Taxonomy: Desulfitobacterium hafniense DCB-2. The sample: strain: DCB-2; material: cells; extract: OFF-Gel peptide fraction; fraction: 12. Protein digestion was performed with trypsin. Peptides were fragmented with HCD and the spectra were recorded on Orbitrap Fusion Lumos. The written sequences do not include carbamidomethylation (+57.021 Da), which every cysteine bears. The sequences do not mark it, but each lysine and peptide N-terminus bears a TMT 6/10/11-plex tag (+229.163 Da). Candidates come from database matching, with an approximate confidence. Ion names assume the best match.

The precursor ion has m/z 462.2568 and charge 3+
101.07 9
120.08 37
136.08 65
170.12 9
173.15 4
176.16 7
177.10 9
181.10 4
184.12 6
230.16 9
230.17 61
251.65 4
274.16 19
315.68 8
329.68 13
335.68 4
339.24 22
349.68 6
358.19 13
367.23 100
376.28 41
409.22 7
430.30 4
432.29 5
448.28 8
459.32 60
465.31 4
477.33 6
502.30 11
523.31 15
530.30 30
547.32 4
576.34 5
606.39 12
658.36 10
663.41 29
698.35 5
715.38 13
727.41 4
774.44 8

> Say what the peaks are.
376.28: y(1)
523.31: y(2)
727.41: y(4)
367.23: b(1)
184.12: b(1)(2+)
530.30: b(2)
658.36: b(3)
329.68: b(3)(2+)
715.38: b(4)
358.19: b(4)(2+)
459.32: y(2)-64
606.39: y(3)-64
663.41: y(4)-64
698.35: b(4)-17
349.68: b(4)-17(2+)
339.24: a(1)
502.30: a(2)
101.07: immonium Q
120.08: immonium F
136.08: immonium Y
230.17: whole tag

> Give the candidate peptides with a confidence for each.
HYQGFM[Oxidation]K [0.99]

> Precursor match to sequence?
The calculated m/z equals 462.2531; accordingly, the error equals +8.0 ppm.